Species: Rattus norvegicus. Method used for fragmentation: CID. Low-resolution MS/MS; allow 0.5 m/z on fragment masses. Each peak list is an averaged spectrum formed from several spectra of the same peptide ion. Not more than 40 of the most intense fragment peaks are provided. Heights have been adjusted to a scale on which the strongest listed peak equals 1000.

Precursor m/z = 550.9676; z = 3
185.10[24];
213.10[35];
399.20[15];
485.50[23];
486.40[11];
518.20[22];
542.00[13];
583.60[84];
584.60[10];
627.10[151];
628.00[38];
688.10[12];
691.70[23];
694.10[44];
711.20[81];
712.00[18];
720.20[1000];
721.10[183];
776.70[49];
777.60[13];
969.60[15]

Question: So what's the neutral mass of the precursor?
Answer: It is 1649.881 Da, since (m/z − 1.00728) × 3 gives that value.

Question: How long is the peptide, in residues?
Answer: Number of residues: 15.

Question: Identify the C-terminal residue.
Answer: K (lysine).

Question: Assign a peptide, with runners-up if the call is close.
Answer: VLGESPVPHTM(+15.99)LNLK
Reliability: very strong, 99%
Other contenders: none close

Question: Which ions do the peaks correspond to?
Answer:
mz,ion
720.20,y13^2
627.10,y11^2
711.20,y13-18^2
776.70,y14^2
213.10,b2
185.10,a2
691.70,y12^2
485.50,y8^2
518.20,y14^3
969.60,y8
399.20,b4

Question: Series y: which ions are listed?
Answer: y8, y11, y12, y13 and y14.